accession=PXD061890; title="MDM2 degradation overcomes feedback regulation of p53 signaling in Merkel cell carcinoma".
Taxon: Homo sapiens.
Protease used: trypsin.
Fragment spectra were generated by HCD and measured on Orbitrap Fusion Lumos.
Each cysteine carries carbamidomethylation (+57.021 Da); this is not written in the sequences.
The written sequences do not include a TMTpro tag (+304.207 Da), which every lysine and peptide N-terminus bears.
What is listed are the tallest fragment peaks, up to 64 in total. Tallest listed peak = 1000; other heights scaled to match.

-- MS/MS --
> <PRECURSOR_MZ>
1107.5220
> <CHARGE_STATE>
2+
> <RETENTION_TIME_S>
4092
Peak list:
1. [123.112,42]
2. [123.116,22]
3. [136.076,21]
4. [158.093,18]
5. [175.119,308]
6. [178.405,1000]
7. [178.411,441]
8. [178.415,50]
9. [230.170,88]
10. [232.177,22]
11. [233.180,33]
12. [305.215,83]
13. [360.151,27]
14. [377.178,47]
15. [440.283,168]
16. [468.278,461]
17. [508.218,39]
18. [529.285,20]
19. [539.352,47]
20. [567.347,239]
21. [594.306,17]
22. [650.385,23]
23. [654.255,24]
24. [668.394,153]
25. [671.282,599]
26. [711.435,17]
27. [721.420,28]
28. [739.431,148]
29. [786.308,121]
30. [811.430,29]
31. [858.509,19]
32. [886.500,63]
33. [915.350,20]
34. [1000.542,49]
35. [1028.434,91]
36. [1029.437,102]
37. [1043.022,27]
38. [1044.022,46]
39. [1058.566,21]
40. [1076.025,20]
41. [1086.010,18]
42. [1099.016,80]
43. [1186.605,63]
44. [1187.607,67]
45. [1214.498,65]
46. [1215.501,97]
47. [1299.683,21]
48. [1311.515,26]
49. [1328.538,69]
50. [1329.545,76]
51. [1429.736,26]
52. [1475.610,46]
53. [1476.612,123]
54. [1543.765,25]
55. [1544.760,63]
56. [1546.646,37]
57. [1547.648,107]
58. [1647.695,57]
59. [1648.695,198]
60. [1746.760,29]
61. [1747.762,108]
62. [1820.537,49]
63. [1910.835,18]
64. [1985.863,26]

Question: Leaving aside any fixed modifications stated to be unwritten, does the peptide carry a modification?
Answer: No modifications to list.

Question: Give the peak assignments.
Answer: 175.119 [y1 +R]; 377.178 [y3 +SD]; 508.218 [y4 +M]; 671.282 [y5 +Y]; 786.308 [y6 +D]; 915.350 [y7 +E]; 1028.434 [y8 +L]; 1214.498 [y10 +GE]; 1328.538 [y11 +N]; 1475.610 [y12 +F]; 1546.646 [y13 +A]; 1647.695 [y14 +T]; 1746.760 [y15 +V]; 468.278 [b1 +Y]; 567.347 [b2 +V]; 668.394 [b3 +T]; 739.431 [b4 +A]; 886.500 [b5 +F]; 1000.542 [b6 +N]; 1186.605 [b8 +GE]; 1299.683 [b9 +L]; 1543.765 [b11 +ED]; 158.093 [y1-NH3]; 360.151 [y3-NH3]; 654.255 [y5-NH3]; 1311.515 [y11-NH3]; 650.385 [b3-H2O]; 721.420 [b4-H2O]; 440.283 [a1]; 539.352 [a2]; 711.435 [a4]; 858.509 [a5]; 1099.016 [precursor-NH3²⁺]; 136.076 [immonium Y]; 305.215 [cleaved tag]; 1029.437 [y8 iso1]; 1187.607 [b8 iso1]; 1215.501 [y10 iso1]; 1329.545 [y11 iso1]

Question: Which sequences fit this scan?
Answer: {"YVTAFNGELEDYMSDR": "99%"}

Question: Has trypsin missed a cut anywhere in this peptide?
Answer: It has none.

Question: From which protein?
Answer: DNA repair protein XRCC1 (XRCC1, P18887), residues 565 to 580.